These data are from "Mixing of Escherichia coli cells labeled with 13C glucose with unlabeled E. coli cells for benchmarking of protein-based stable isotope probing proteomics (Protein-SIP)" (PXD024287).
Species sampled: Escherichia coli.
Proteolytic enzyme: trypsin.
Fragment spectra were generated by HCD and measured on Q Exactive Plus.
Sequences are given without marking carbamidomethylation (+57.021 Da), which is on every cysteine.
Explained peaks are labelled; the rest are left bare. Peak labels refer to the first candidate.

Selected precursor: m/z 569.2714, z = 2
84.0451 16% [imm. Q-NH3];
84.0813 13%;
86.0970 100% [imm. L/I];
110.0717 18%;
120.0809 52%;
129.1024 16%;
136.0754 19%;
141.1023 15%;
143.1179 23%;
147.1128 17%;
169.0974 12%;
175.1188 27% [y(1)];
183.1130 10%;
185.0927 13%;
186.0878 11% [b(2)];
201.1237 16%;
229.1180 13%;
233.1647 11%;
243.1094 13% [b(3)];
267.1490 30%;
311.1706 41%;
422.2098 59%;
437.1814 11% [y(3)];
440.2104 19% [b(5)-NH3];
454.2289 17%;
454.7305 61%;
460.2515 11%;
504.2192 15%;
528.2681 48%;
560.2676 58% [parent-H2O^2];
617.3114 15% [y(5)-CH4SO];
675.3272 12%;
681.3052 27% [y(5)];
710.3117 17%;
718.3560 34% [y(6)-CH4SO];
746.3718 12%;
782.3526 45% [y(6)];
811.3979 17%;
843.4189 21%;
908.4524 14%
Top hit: QGGITLMM(+15.99)DR
Est. probability: 95%
Runners-up: none found
Elemental formula: C45H80N14O16S2 | Theoretical neutral mass: 1136.5318 Da | Cleavages seen: 6 of 9 | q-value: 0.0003 | Protein: Ketol-acid reductoisomerase (NADP(+)) (ilvC, P58256) | Protein positions: 267-276 | Order not fixed by the main ion series: Q1-G2, L6-M7, M8-D9